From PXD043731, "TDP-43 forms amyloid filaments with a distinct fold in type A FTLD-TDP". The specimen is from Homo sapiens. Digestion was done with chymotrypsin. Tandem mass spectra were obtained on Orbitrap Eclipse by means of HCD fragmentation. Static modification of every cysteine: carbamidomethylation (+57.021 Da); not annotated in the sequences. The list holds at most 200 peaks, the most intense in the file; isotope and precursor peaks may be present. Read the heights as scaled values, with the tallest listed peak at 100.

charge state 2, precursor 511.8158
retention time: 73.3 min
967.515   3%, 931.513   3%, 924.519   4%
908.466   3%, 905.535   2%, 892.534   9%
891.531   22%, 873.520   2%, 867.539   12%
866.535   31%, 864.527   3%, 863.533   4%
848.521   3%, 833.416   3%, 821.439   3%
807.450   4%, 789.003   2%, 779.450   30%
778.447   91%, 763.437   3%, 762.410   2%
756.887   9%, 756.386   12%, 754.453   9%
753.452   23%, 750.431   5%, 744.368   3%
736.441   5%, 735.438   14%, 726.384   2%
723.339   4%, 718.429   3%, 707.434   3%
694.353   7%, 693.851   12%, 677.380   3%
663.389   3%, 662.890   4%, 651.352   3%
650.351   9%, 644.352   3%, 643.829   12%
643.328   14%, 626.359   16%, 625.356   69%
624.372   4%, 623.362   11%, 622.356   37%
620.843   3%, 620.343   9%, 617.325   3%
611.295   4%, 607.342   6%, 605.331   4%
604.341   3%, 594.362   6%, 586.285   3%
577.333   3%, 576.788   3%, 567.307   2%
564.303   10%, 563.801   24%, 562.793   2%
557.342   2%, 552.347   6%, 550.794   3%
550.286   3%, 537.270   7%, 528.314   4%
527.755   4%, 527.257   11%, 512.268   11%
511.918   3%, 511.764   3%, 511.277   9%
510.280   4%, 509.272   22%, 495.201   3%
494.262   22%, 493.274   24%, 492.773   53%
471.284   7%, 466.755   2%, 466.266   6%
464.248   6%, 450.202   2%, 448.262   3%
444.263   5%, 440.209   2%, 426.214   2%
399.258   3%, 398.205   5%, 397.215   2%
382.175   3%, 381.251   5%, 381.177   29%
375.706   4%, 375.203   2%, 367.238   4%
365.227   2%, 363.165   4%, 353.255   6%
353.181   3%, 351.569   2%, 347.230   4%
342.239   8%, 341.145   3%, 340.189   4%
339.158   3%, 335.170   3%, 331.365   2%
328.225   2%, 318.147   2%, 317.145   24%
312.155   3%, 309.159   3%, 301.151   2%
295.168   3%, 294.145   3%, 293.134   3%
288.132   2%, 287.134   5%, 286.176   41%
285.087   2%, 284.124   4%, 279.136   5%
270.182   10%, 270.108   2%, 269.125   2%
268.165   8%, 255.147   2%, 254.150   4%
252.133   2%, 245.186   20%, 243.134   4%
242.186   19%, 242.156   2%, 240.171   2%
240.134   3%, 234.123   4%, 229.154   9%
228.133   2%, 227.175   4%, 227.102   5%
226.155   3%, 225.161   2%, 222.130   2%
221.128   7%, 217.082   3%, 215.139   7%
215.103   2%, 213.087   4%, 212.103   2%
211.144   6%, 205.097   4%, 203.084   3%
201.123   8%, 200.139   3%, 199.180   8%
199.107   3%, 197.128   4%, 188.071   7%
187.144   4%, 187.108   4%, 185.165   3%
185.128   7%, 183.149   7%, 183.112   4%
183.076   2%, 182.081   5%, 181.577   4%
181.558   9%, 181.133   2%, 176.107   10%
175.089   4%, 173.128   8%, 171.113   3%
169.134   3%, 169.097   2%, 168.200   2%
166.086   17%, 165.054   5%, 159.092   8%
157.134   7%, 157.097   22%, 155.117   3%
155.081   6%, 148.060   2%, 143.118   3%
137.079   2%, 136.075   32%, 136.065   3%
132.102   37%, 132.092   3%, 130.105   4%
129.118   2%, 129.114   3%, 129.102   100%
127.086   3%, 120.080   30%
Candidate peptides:
* GVLKPGPELL [0.99]
Modified residues: none; Formula: C48H83N11O13; Monoisotopic mass: 1021.6172 Da; Error: -0.1 ppm; Bonds covered: 6 of 9; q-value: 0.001; Source protein: NAD(P) transhydrogenase, mitochondrial (NNT, Q13423); Species: Homo sapiens; Observed mass: 1021.617 Da; Order not shown by the fragments: G1-V2, P5-G6, P7-E8
Marked peaks: y1 +L at 132.10 | y2 +L at 245.19 | y4 +PE at 471.28 | y6 +PG at 625.36 | y7 +K at 753.45 | y8 +L at 866.54 | b2 +GV at 157.10 | b3 +L at 270.18 | b6 +KPG at 552.35 | b8 +PE at 778.45 | b9 +L at 891.53 | y2-H2O at 227.18 | y6-H2O at 607.34 | y7-H2O at 735.44 | y8-H2O at 848.52 | b4-NH3 at 381.25 | b6-NH3++ at 268.17 | b9-H2O at 873.52 | a2 at 129.10 | a3 at 242.19 | a9 at 863.53 | int. PG-CO at 127.09 | int. PG at 155.08 | int. PE-CO at 199.11 | int. EL-CO at 215.14 | int. KP at 226.16 | int. PE at 227.10 | int. EL at 243.13 | int. PGP at 252.13 | int. GPE at 284.12 | int. PEL at 340.19 | int. PGPE at 381.18 | int. PGPEL at 494.26 | a2 isotope at 130.11 | y6 isotope at 626.36 | y7-H2O isotope at 736.44 | y7 isotope at 754.45 | b8 isotope at 779.45 | y8 isotope at 867.54 | b9 isotope at 892.53